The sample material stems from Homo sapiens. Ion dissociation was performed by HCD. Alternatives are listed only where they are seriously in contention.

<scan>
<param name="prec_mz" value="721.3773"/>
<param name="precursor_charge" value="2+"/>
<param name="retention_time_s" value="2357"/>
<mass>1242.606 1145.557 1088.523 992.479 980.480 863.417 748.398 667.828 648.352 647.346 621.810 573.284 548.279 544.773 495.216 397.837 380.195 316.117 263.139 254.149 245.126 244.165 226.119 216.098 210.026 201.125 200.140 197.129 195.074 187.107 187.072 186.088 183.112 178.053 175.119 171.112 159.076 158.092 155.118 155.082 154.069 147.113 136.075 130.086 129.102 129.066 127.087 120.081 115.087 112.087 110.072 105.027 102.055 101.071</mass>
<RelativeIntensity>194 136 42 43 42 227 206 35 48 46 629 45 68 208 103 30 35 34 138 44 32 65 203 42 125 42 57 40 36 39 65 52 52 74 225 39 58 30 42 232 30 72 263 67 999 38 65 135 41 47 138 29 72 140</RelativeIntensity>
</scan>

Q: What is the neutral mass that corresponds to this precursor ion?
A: By the relation M = (m/z − 1.00728) × 2, M is 1440.740 Da.

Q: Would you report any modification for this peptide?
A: Nope.

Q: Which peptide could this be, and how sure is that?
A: AKPGPQDTVERPF
Certainty: 99%

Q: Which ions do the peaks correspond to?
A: 263.139 y2, 548.279 y4, 647.346 y5, 748.398 y6, 863.417 y7, 1088.523 y9, 544.773 y9²⁺, 1145.557 y10, 573.284 y10²⁺, 1242.606 y11, 621.810 y11²⁺, 200.140 b2, 183.112 b2-NH3, 380.195 internal-PGPQ, 495.216 internal-PGPQD, 101.071 immonium Q, 102.055 immonium E, 112.087 immonium R-NH3, 120.081 immonium F

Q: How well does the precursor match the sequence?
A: Error +2.7 ppm vs. calculated m/z 721.3753.

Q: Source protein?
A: Ribosome biogenesis protein NOP53 (NOP53, Q9NZM5), residues 180 to 192.

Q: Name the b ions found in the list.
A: b2.

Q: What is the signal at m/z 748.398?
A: The signal at m/z 748.398 corresponds to y6, namely the last 6 residues (TVERPF), charge 1+.